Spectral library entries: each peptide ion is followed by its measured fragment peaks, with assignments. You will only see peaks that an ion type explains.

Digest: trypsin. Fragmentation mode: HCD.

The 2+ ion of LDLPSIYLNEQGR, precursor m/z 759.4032
157.098 = 0.09 = internal PS-CO
167.081 = 0.07 = internal PS-H2O
175.119 = 0.13 = y1
185.092 = 0.23 = internal PS
201.123 = 0.26 = a2
228.134 = 0.08 = internal LN
229.118 = 0.32 = b2
232.141 = 0.08 = y2
280.167 = 0.20 = internal LPS-H2O
298.177 = 0.16 = internal LPS
342.199 = 0.08 = b3
360.201 = 0.07 = y3
489.244 = 0.09 = y4
580.297 = 0.07 = y10-NH3²⁺
588.805 = 0.18 = y10²⁺
589.308 = 0.19 = y10²⁺ iso1
603.284 = 0.36 = y5
645.352 = 0.11 = y11²⁺
688.369 = 0.13 = internal PSIYLN
716.369 = 0.32 = y6
879.432 = 1.00 = y7
992.515 = 0.23 = y8
1079.555 = 0.45 = y9
1176.604 = 0.92 = y10
How sure: 99%

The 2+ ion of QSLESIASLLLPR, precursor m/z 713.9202
198.088 = 0.24 = b2-H2O
216.097 = 0.28 = b2
272.172 = 0.48 = y2
329.183 = 0.23 = b3
385.253 = 0.36 = y3
698.461 = 0.42 = y6
704.908 = 0.26 = precursor-H2O²⁺
705.416 = 0.65 = precursor-NH3²⁺
769.492 = 1.00 = y7
882.571 = 0.56 = y8
969.607 = 0.93 = y9
1098.654 = 0.66 = y10
1211.730 = 0.42 = y11
How sure: 99%

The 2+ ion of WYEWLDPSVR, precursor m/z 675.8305
159.092 = 0.42 = Imm-W
175.120 = 0.19 = y1
322.155 = 0.38 = a2
458.273 = 1.00 = y4
573.301 = 0.10 = y5
686.394 = 0.16 = y6
872.467 = 0.24 = y7
1001.503 = 0.29 = y8
How sure: 99%

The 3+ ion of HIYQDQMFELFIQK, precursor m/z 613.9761
223.155 = 0.41 = a2
233.165 = 0.38 = internal LF-CO
243.135 = 0.28 = internal EL
244.094 = 0.25 = internal QD
251.151 = 0.70 = b2
257.162 = 0.22 = y2-H2O
258.144 = 0.70 = y2-NH3
261.160 = 0.23 = internal LF
275.172 = 0.39 = y2
277.119 = 0.47 = internal FE
388.256 = 0.33 = y3
390.201 = 0.33 = internal FEL
396.205 = 0.36 = b3-H2O
414.213 = 0.53 = b3
535.323 = 0.49 = y4
542.272 = 0.49 = b4
648.408 = 0.63 = y5
657.299 = 0.47 = b5
777.451 = 0.46 = y6
785.356 = 1.00 = b6
916.396 = 0.33 = b7
924.511 = 0.64 = y7
How sure: 99%

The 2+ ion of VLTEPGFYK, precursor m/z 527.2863
120.081 = 0.28 = Imm-F
129.102 = 0.15 = y1-H2O
130.086 = 0.06 = y1-NH3
136.076 = 0.15 = Imm-Y
147.113 = 0.13 = y1
155.083 = 0.05 = internal PG
185.165 = 1.00 = a2
197.129 = 0.06 = internal LT-H2O
203.104 = 0.06 = internal TE-CO
213.089 = 0.04 = internal TE-H2O
213.160 = 0.32 = b2
215.139 = 0.06 = internal LT
231.098 = 0.06 = internal TE
296.198 = 0.05 = b3-H2O
302.151 = 0.14 = internal PGF
306.162 = 0.05 = y5²⁺
310.178 = 0.14 = y2
314.209 = 0.04 = b3
457.245 = 0.05 = y3
465.218 = 0.09 = internal PGFY
514.273 = 0.04 = y4
611.321 = 0.89 = y5
722.349 = 0.07 = y6-H2O
740.368 = 0.08 = y6
841.411 = 0.47 = y7
954.492 = 0.10 = y8
How sure: 99%